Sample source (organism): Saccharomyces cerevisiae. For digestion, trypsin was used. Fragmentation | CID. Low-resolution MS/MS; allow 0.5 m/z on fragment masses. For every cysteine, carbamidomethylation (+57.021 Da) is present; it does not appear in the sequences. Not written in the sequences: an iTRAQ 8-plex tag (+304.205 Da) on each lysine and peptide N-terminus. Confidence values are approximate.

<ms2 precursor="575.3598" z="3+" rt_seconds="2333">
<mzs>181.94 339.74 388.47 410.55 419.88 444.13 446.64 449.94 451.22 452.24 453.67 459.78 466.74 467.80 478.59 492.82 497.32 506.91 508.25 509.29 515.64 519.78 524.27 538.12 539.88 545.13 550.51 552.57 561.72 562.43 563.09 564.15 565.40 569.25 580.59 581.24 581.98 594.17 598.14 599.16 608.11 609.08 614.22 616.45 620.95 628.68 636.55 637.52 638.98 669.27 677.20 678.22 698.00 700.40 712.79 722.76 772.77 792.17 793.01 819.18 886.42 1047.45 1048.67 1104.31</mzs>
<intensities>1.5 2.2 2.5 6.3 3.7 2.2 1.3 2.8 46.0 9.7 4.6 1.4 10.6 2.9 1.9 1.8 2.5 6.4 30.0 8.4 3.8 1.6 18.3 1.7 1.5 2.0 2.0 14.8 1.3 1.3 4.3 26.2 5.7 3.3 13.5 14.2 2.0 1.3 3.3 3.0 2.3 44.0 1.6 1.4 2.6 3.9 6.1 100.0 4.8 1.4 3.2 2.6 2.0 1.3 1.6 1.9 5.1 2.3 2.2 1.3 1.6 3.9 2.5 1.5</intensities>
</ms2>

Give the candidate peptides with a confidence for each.
LCQLLDILK (confidence 0.98)

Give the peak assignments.
y(1): 451.22
y(2): 564.15
y(3): 677.20
b(5)(2+): 466.74
b(6): 1047.45
b(6)(2+): 524.27
b(7)(2+): 581.24
b(8)(2+): 637.52
y(1) M+1: 452.24

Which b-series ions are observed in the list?
b5, b6, b7 and b8.

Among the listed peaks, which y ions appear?
y1, y2 and y3.